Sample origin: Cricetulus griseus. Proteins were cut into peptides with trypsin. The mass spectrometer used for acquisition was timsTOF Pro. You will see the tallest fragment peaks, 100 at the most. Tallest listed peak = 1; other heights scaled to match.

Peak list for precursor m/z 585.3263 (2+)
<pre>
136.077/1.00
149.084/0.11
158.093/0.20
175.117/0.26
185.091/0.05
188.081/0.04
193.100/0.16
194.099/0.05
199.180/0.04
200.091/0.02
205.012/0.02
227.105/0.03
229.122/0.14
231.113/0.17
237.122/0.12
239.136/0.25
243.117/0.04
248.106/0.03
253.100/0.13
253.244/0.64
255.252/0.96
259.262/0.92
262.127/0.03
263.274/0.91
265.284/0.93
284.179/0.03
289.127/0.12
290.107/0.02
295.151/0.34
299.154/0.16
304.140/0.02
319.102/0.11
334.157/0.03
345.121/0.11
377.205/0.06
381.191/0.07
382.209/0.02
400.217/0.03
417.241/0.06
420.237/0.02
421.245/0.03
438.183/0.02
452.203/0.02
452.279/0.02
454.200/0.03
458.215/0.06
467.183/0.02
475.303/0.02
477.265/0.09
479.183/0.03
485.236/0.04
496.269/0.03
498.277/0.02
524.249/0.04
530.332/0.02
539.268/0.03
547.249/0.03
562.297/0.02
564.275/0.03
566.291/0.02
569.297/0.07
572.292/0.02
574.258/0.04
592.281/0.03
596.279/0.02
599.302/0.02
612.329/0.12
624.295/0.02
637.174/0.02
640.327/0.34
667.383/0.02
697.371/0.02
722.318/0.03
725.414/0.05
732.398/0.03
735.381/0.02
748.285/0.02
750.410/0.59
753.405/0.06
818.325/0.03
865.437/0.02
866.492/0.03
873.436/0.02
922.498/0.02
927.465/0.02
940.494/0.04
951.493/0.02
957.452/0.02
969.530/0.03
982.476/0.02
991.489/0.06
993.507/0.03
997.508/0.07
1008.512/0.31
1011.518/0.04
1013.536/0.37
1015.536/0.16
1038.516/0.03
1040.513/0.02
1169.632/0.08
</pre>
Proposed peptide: [+304.2071]-DGYIIER (confidence 98%)
Elemental formula: C46[13C]7H85N11[15N]2O16 | Theoretical neutral mass: 1168.6413 Da | Precursor mass error: -2.8 ppm | Backbone bonds with an ion: 6 of 6 | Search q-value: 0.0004 | Order not fixed by the main ion series: none
Matched peaks: 175.117 = y1 | 417.241 = y3 | 530.332 = y4 | 750.410 = y6 | 420.237 = b1 | 477.265 = b2 | 640.327 = b3 | 753.405 = b4 | 866.492 = b5 | 158.093 = y1-17 | 400.217 = y3-17 | 732.398 = y6-18 | 735.381 = b4-18 | 612.329 = a3 | 725.414 = a4 | 136.077 = imm. Y